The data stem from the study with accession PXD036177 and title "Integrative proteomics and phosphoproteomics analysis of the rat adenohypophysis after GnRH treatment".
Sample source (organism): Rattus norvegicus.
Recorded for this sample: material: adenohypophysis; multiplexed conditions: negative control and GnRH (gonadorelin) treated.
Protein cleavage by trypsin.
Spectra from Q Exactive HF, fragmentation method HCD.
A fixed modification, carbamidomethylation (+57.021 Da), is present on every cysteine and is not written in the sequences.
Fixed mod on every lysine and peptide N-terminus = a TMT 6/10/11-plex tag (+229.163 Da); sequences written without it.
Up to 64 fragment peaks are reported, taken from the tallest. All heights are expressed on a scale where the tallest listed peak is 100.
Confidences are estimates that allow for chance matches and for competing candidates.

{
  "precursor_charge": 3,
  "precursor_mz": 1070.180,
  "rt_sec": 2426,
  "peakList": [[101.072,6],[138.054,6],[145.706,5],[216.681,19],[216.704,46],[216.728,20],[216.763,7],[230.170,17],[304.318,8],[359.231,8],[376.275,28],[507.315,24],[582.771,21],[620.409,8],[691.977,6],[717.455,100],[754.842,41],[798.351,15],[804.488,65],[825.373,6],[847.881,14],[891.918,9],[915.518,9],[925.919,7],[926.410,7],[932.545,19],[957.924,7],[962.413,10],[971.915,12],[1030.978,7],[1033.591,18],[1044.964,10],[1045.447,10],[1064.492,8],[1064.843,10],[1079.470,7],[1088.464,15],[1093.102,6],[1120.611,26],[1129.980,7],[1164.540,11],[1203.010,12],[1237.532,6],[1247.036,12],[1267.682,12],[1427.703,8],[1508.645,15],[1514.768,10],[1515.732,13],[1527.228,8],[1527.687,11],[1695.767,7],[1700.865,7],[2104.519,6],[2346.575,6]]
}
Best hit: TLRECCDTQDSVSCFSTQSPLMK
Confidence: 99%
Molecular formula: C126[13C]8H220N34[15N]2O46S4
Matched intensity: 68%
Source protein: Vitamin D-binding protein (Gc, P04276)
Taxon: Rattus norvegicus
Residues the ladder does not order: T1-D7, T8-D10
Explained peaks: 101.072 immonium Q, 230.170 cleaved tag, 359.231 y4^2+, 376.275 y1, 507.315 y2, 582.771 b7^2+, 620.409 y3, 717.455 y4, 754.842 b10^2+, 798.351 b11^2+, 804.488 y5, 847.881 b12^2+, 915.518 y6-NH3, 932.545 y6, 962.413 b14-H2O^2+, 1033.591 y7, 1044.964 b15^2+, 1064.492 parent-NH3^3+, 1079.470 b16-H2O^2+, 1088.464 b16^2+, 1120.611 y8, 1129.980 b17-H2O^2+, 1164.540 b7, 1203.010 b18^2+, 1237.532 b19-H2O^2+, 1267.682 y9, 1427.703 y10, 1508.645 b10, 1514.768 y11, 1700.865 y13